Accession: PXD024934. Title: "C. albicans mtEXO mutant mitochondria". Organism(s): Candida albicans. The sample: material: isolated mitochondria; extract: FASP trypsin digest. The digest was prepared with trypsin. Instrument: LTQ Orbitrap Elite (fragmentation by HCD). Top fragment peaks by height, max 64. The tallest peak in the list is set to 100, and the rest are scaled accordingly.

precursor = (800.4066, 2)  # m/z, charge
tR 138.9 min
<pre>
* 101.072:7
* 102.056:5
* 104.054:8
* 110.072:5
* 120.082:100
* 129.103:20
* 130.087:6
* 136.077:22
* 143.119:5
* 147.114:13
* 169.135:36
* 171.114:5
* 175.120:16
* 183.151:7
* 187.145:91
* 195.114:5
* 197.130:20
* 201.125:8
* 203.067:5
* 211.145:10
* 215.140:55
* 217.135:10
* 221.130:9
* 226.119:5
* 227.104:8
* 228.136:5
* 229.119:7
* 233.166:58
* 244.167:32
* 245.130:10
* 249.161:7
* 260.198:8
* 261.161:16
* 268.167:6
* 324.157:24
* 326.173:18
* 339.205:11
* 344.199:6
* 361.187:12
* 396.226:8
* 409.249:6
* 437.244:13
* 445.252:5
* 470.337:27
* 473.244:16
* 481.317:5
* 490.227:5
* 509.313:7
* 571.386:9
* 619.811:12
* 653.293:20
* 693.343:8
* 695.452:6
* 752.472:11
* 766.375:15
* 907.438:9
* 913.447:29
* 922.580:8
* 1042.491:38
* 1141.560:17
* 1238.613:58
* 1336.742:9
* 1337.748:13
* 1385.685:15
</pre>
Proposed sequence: TIFPVEFIYEGER (highly likely)
Chemical formula: C76H110N16O22
Theoretical neutral mass: 1598.7981 Da
Matched intensity: 64%
Cleavages seen: 10 of 12
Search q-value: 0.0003
Source protein: Acetyl-CoA carboxylase (ACC1, A0A1D8PRR7)
Location: 657-669
Measured neutral mass: 1598.799 Da
Stretches of unproven order: T1-I2, G11-E12
Fragment matches: y_1 175.120; y_3 361.187; y_4 490.227; y_5 653.293; y_6 766.375; y_7 913.447; y_8 1042.491; y_9 1141.560; y_10 1238.613; y_10 2+ 619.811; y_11 1385.685; y_11 2+ 693.343; b_2 215.140; b_2-H2O 197.130; b_3-H2O 344.199; a_2 187.145; int. VE-CO 201.125; int. FP-CO 217.135; int. VE 229.119; int. IF-CO 233.166; int. FP 245.130; int. IF 261.161; int. PVE 326.173; int. FPVE 473.244; E immonium 102.056; F immonium 120.082; Y immonium 136.077